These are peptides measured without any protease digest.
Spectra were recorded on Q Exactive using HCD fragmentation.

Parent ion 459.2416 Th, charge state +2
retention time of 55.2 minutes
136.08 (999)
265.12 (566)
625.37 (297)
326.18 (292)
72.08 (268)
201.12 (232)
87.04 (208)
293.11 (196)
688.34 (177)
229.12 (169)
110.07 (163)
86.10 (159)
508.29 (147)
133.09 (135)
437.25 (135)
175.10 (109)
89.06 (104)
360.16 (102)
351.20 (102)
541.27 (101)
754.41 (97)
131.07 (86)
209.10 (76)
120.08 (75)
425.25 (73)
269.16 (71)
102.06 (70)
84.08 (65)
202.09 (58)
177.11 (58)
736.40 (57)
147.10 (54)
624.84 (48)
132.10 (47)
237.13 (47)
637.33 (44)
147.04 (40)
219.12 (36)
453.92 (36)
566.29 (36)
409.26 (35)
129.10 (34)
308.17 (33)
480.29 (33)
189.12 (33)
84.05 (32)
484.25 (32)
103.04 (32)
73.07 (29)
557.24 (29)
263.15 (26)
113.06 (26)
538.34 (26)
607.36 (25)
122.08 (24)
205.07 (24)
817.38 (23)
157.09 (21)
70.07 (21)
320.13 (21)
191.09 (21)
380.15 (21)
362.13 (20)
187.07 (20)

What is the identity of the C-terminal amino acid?
Valine, symbol V.

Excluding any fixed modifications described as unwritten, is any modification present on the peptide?
No modifications to list.

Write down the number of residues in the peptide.
It has 8 residues.

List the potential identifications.
- YESLVHAV (confidence 0.99)

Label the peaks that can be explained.
m/z 189.12: y2
m/z 326.18: y3
m/z 425.25: y4
m/z 625.37: y6
m/z 754.41: y7
m/z 293.11: b2
m/z 380.15: b3
m/z 308.17: y3-H2O
m/z 607.36: y6-H2O
m/z 736.40: y7-H2O
m/z 362.13: b3-H2O
m/z 265.12: a2
m/z 201.12: SL internal
m/z 209.10: HA internal
m/z 237.13: VH internal
m/z 437.25: SLVH internal
m/z 72.08: immonium V
m/z 84.05: immonium E-H2O
m/z 86.10: immonium L/I
m/z 102.06: immonium E
m/z 110.07: immonium H
m/z 136.08: immonium Y

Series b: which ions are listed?
b2 and b3.

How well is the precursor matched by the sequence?
Calculation gives m/z 459.2400, hence an error of +3.5 ppm.